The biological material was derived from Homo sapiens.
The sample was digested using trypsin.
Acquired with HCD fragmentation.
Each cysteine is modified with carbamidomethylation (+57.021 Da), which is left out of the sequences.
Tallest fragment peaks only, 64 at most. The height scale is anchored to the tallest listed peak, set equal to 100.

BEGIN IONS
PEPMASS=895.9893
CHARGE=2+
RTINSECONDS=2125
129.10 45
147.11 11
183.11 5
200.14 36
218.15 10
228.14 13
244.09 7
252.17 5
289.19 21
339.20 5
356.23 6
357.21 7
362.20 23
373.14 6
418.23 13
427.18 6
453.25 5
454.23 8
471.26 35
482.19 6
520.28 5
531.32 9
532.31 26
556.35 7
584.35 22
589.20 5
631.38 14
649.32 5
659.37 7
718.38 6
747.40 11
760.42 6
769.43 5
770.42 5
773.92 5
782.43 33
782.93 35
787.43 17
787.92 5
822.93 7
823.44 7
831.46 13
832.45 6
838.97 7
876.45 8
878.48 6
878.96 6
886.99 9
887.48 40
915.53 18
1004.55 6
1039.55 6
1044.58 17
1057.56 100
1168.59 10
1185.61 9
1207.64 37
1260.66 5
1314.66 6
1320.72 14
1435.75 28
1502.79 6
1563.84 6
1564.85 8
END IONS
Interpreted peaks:
- 147.11: y1 +K
- 218.15: y2 +A
- 289.19: y3 +A
- 418.23: y4 +E
- 531.32: y5 +L
- 659.37: y6 +Q
- 787.43: y7 +Q
- 915.53: y8 +K
- 1044.58: y9 +E
- 1207.64: y10 +Y
- 1320.72: y11 +I
- 1435.75: y12 +D
- 718.38: y12 2+
- 1563.84: y13 +K
- 782.43: y13 2+
- 838.97: y14 2+ +L
- 228.14: b2 +NL
- 356.23: b3 +K
- 471.26: b4 +D
- 584.35: b5 +I
- 747.40: b6 +Y
- 876.45: b7 +E
- 1004.55: b8 +K
- 1260.66: b10 +QQ
- 1502.79: b12 +LE
- 822.93: b14 2+ +AA
- 129.10: y1-H2O
- 769.43: y7-H2O
- 770.42: y7-NH3
- 773.92: y13-NH3 2+
- 339.20: b3-NH3
- 453.25: b4-H2O
- 454.23: b4-NH3
- 200.14: a2
- 556.35: a5
- 886.99: parent-H2O 2+
- 887.48: parent-NH3 2+
- 357.21: internal LKD
- 520.28: internal KDIY
- 782.93: y13 2+ isotope
- 1564.85: y13 isotope
Putative IDs: {"NLKDIYEKQQLEAAK": "high"}
Molecular formula: C79H131N21O26 | Error: +3.7 ppm | Share of listed intensity explained: 67% | Backbone bonds with an ion: 14 of 14 | Species: Homo sapiens | Measured neutral mass: 1789.964 Da | Order not shown by the fragments: none